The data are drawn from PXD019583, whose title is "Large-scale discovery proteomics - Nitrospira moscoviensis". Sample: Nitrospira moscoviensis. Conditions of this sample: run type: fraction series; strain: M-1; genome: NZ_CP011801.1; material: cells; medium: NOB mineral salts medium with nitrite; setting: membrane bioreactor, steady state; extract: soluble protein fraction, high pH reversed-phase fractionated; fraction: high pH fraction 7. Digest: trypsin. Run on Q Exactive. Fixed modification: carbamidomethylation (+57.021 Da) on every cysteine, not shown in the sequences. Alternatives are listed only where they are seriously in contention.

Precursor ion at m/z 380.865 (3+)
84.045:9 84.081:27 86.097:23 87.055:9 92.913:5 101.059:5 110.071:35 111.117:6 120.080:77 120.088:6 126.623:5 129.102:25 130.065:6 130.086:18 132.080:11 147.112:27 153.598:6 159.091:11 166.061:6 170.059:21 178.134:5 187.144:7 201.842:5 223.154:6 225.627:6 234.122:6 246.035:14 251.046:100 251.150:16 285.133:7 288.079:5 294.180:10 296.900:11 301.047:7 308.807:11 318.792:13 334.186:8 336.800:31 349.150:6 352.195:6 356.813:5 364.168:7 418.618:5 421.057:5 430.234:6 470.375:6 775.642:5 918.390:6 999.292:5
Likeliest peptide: TLHFSNFFK [0.90]
Modified residues: none | Formula: C56H77N13O13 | Intensity explained: 42% | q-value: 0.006 | Organism: Nitrospira moscoviensis | Observed mass: 1139.573 Da | Order taken from the database: T1-H3, F4-F7
Ion assignments:
- Imm-F, 120.080
- Imm-H, 110.071
- Imm-K-17, 84.081
- y1, 147.112
- y1-18, 129.102
- Imm-L/I, 86.097
- y1-17, 130.086
- y2, 294.180
- Imm-N, 87.055
- b3-18, 334.186
- a2, 187.144
- b3, 352.195
- internal-FSN, 349.150